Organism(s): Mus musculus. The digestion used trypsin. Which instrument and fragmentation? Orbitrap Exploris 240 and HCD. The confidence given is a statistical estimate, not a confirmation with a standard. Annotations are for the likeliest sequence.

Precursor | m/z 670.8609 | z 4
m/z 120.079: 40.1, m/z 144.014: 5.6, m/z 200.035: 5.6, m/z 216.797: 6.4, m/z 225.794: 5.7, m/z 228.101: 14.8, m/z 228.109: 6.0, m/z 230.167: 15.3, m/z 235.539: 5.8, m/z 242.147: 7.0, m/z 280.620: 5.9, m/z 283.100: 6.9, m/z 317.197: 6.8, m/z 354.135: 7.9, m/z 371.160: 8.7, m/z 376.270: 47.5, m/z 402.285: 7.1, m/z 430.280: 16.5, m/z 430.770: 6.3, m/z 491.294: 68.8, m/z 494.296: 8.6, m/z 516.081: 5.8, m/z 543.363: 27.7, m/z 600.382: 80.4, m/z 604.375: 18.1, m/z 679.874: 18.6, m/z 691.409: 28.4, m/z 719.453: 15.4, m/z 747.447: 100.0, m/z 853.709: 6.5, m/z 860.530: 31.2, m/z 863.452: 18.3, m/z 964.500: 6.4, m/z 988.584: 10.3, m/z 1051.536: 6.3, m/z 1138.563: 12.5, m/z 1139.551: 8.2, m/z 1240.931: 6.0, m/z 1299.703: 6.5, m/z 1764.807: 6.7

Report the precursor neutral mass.
That works out to 2679.414 Da: (m/z − 1.00728) × 4.

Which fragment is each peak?
376.270 is y1, 491.294 is y2, 604.375 is y3, 691.409 is y4, 863.452 is y6, 964.500 is y7, 1051.536 is y8, 1138.563 is y9, 317.197 is b1, 430.280 is b2, 543.363 is b3, 600.382 is b4, 747.447 is b5, 860.530 is b6, 988.584 is b7, 402.285 is a2, 719.453 is a5, 242.147 is internal LQ, 371.160 is internal QAGN, 120.079 is imm. F, 230.167 is cleaved tag

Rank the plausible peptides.
(tmt)-SIIGFLQAGNQALSSTGDSLDK(tmt), probability 99%

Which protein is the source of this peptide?
DNA polymerase kappa (Polk, Q9QUG2), residues 527 to 548.

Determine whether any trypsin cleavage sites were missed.
Count: 0.

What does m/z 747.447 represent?
You are looking at b5 at m/z 747.447, which corresponds to the first 5 residues (SIIGF), charge 1+.

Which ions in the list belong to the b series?
b1, b2, b3, b4, b5, b6 and b7.